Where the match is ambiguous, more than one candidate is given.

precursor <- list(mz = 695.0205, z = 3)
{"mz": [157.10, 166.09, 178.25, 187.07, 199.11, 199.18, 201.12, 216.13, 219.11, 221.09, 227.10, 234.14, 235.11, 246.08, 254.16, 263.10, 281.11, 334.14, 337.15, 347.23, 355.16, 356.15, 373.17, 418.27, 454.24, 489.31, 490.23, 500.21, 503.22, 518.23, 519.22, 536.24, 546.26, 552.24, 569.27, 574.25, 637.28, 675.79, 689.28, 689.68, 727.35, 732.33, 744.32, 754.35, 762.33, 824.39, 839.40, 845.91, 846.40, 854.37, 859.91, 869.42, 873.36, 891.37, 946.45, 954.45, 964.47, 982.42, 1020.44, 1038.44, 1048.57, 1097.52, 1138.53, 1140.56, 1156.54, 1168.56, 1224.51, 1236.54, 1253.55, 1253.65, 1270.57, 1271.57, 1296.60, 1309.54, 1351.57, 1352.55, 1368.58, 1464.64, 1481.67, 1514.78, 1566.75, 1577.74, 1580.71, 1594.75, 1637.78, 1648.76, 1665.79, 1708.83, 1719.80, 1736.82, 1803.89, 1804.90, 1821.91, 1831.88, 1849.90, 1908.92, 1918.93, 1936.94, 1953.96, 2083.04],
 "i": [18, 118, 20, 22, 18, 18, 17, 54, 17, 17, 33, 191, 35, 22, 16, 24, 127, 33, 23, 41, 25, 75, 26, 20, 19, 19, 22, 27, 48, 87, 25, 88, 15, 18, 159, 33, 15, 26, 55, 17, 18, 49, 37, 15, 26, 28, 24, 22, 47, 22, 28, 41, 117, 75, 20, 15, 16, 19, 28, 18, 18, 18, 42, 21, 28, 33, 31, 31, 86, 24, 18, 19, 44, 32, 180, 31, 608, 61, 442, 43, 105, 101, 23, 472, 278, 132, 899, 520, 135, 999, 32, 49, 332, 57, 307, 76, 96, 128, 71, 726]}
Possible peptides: {"RPAEDYSYRDDILAALSK": "near certain, 99%"}
Molecular formula: C91H143N25O31; Monoisotopic mass: 2082.0382 Da; Intensity explained: 76%; Bonds covered: 14 of 17; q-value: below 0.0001; Stretches of unproven order: R1-P2, A3-E4, S7-Y8
Marked peaks: y2 at 234.14, y3 at 347.23, y4 at 418.27, y5 at 489.31, y13 at 1514.78, b2 at 254.16, b4 at 454.24, b5 at 569.27, b6 at 732.33, b8 at 982.42, b9 at 1138.53, b10 at 1253.55, b11 at 1368.58, b12 at 1481.67, b13 at 1594.75, b14 at 1665.79, b15 at 1736.82, b16 at 1849.90, b17 at 1936.94, y2-18 at 216.13, y4-17^2 at 201.12, y17-18 at 1908.92, b4-17^2 at 219.11, b5-17 at 552.24, b10-17 at 1236.54, b11-18^2 at 675.79, b12-17 at 1464.64, b13-17 at 1577.74, b14-17 at 1648.76, b14-18^2 at 824.39, b15-17 at 1719.80, b15-18^2 at 859.91, b17-18 at 1918.93, a13 at 1566.75, a14 at 1637.78, a15 at 1708.83, a16 at 1821.91, precursor at 2083.04

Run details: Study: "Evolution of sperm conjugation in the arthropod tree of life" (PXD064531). Sample conditions: organism: Cuerna striata; material: spermatostyles (pooled from several males); extract: SDS-PAGE gel slice, in-gel tryptic digest; fraction: gel slice 4. The digest was prepared with trypsin. The experiment used Orbitrap Fusion Lumos as its mass spectrometer.